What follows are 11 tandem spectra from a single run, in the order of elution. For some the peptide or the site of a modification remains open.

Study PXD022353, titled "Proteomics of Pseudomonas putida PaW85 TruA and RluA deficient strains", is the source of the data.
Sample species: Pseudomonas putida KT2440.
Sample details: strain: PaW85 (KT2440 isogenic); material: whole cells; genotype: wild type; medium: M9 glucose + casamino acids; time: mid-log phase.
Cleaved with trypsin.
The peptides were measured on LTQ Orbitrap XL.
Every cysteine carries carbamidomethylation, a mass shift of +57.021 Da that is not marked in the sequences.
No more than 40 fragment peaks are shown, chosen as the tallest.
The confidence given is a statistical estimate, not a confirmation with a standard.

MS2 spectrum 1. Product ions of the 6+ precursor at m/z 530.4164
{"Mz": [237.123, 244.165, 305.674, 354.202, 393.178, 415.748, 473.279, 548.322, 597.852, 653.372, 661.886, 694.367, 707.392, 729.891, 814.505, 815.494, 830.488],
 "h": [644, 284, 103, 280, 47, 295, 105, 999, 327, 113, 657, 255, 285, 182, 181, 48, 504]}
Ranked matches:
* GHN[Deamidated]GGGGVDFFKPHETTNAEGNASSPHNLAR as its M+1 isotope 0.35
* GHNGGGGVDFFKPHETTNAEGNASSPHNLAR as its M+2 isotope 0.15
* GHNGGGGVDFFKPHETTN[Deamidated]AEGNASSPHNLAR as its M+1 isotope 0.05
* GHNGGGGVDFFKPHETTNAEGN[Deamidated]ASSPHNLAR as its M+1 isotope 0.05
The extra dalton could be deamidation or an isotope peak.
Ions assigned, assuming the first:
| m/z | ion |
|---|---|
| 473.279 | y4 |
| 305.674 | y5^2 |
| 707.392 | y6 |
| 354.202 | y6^2 |

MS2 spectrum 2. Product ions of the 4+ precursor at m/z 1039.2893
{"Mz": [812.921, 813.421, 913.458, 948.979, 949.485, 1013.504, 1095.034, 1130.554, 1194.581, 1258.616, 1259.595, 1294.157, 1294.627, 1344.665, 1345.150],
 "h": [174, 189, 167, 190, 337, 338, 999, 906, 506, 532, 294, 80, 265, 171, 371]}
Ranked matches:
* IEKPVKVVDN[Deamidated]TLQTAQQAYEASNPAPVRQEQPAVNYR as its M+1 isotope 0.30
* IEKPVKVVDNTLQTAQQAYEASNPAPVRQEQPAVNYR as its M+2 isotope 0.25
* IEKPVKVVDNTLQTAQ[Deamidated]QAYEASNPAPVRQEQPAVNYR as its M+1 isotope 0.15
* IEKPVKVVDNTLQ[Deamidated]TAQQAYEASNPAPVRQEQPAVNYR as its M+1 isotope 0.10
The extra dalton could be deamidation or an isotope peak.
Ions assigned, assuming the first:
| m/z | ion |
|---|---|
| 812.921 | y14^2 |
| 913.458 | y16^2 |
| 948.979 | y17^2 |
| 1013.504 | y18^2 |
| 1095.034 | y19^2 |
| 1130.554 | y20^2 |
| 1194.581 | y21^2 |
| 1258.616 | y22^2 |
| 1294.157 | y23^2 |
| 1344.665 | y24^2 |
| 813.421 | y14^2 iso1 |
| 949.485 | y17^2 iso1 |

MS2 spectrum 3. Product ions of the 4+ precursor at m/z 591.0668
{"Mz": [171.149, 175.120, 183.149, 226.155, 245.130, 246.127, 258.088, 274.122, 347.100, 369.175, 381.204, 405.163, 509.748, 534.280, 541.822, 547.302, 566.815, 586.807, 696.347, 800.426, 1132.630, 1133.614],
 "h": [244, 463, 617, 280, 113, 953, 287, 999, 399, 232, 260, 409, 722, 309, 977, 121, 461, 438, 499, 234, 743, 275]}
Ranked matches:
* KGGPGHVQPCPIPKLEELFEK as its M+1 isotope 0.60
Ions assigned:
| m/z | ion |
|---|---|
| 1132.630 | y9 |
| 566.815 | y9^2 |
| 800.426 | y13^2 |
| 534.280 | b6 |
| 381.204 | b8^2 |
| 509.748 | b10^2 |

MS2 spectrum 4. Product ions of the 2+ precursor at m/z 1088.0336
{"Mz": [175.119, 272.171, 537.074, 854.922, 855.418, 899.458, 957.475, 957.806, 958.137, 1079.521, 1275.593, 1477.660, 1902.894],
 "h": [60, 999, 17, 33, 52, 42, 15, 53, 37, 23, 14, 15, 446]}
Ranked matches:
* YVDQFISHGLDQLRDDPR as its M+1 isotope 0.60
Ions assigned:
| m/z | ion |
|---|---|
| 175.119 | y1 |
| 272.171 | y2 |
| 1275.593 | b11 |
| 1902.894 | b16 |

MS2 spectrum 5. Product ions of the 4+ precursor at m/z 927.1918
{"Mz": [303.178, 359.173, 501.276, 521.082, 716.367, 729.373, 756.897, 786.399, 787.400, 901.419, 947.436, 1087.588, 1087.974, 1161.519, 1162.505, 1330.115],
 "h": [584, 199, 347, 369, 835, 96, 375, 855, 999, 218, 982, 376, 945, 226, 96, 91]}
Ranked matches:
* EILSWLKDPATQFPDQYHSTENGVCAGQIDQR as its M+2 isotope 0.60
Ions assigned:
| m/z | ion |
|---|---|
| 303.178 | y2 |
| 716.367 | y6 |
| 787.400 | y7 |
| 947.436 | y8 |
| 1087.974 | y19^2 |
| 1161.519 | y20^2 |
| 756.897 | b13-NH3^2 |

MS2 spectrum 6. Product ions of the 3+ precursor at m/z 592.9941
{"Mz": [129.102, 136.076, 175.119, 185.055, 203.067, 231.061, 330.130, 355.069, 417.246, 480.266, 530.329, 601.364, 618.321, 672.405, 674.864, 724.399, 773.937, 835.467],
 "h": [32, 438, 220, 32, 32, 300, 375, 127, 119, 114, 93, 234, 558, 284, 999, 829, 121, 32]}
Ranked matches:
* LAPTGTLGETYAALLER as its M+1 isotope 0.85
Ions assigned:
| m/z | ion |
|---|---|
| 175.119 | y1 |
| 417.246 | y3 |
| 530.329 | y4 |
| 601.364 | y5 |
| 672.405 | y6 |
| 835.467 | y7 |
| 136.076 | immonium Y |

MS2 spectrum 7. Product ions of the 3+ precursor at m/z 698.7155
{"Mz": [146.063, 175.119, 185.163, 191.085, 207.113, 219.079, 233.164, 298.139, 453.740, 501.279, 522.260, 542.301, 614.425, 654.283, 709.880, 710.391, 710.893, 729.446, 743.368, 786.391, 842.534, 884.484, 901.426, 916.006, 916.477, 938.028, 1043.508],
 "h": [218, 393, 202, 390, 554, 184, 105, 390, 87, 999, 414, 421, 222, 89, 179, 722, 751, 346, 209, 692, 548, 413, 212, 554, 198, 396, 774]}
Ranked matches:
* MSPAELHADSIVIDGLIIAK as its M+1 isotope 0.60
Ions assigned:
| m/z | ion |
|---|---|
| 614.425 | y6 |
| 729.446 | y7 |
| 842.534 | y8 |
| 938.028 | y18^2 |
| 219.079 | b2 |
| 191.085 | a2 |

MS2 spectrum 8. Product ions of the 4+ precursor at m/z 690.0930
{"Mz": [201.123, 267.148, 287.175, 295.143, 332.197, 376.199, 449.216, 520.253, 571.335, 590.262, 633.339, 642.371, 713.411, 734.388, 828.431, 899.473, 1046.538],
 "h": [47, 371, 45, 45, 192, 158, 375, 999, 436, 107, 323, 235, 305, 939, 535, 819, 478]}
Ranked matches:
* GAAGFWVENGEIQHAVQEVTIAGNMK as its M+1 isotope 0.55
Ions assigned:
| m/z | ion |
|---|---|
| 449.216 | y4 |
| 520.253 | y5 |
| 633.339 | y6 |
| 734.388 | y7 |
| 590.262 | b6 |
| 201.123 | int. VT |

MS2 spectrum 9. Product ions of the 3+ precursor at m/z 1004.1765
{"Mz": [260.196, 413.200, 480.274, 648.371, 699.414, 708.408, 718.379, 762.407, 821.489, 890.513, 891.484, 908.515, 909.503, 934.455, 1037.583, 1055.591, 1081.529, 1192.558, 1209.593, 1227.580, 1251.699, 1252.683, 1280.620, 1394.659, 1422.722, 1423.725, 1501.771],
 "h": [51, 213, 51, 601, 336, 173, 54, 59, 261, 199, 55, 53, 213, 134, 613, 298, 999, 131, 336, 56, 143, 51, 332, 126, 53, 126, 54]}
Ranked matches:
* SILSHGLLSFPVTDFNAQGDFNPAGYIK as its M+2 isotope 0.90
Ions assigned:
| m/z | ion |
|---|---|
| 260.196 | y2 |
| 480.274 | y4 |
| 648.371 | y6 |
| 762.407 | y7 |
| 1081.529 | y10 |
| 1209.593 | y11 |
| 1280.620 | y12 |
| 1394.659 | y13 |
| 708.408 | b7 |
| 821.489 | b8 |
| 908.515 | b9 |
| 1055.591 | b10 |
| 1251.699 | b12 |
| 1192.558 | y11-NH3 |
| 1227.580 | y23-NH3^2 |
| 890.513 | b9-H2O |
| 1037.583 | b10-H2O |
| 1422.722 | b27-H2O^2 |
| 413.200 | int. PVTD |

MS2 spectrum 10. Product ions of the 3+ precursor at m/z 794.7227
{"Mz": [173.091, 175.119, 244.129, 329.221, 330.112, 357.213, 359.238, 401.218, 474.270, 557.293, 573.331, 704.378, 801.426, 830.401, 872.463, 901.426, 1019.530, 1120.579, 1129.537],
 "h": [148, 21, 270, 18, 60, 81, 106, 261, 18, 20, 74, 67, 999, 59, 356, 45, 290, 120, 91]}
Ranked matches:
* TAAIEASADALDMTFAPMVDIAR as its M+2 isotope 0.99
Ions assigned:
| m/z | ion |
|---|---|
| 175.119 | y1 |
| 359.238 | y3 |
| 474.270 | y4 |
| 573.331 | y5 |
| 704.378 | y6 |
| 801.426 | y7 |
| 401.218 | y7^2 |
| 872.463 | y8 |
| 1019.530 | y9 |
| 1120.579 | y10 |
| 173.091 | b2 |
| 244.129 | b3 |
| 357.213 | b4 |
| 557.293 | b6 |
| 901.426 | b10 |
| 1129.537 | b12 |
| 329.221 | a4 |

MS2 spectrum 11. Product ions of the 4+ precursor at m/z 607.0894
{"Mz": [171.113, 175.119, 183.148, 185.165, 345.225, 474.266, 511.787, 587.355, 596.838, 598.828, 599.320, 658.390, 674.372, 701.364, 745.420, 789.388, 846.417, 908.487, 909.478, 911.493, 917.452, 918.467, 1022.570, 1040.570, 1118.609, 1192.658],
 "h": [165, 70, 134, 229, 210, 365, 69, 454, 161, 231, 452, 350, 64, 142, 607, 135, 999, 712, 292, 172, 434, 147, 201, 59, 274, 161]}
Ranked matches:
* AVIDGLRADVVTLALAGDIDEVAK as its M+1 isotope 0.90
Ions assigned:
| m/z | ion |
|---|---|
| 674.372 | y6 |
| 789.388 | y7 |
| 846.417 | y8 |
| 917.452 | y9 |
| 171.113 | b2 |
| 911.493 | b9 |
| 598.828 | y12-H2O^2 |
| 599.320 | y12-NH3^2 |
| 1118.609 | y22-H2O^2 |
| 1192.658 | b12-H2O |
| 596.838 | b12-H2O^2 |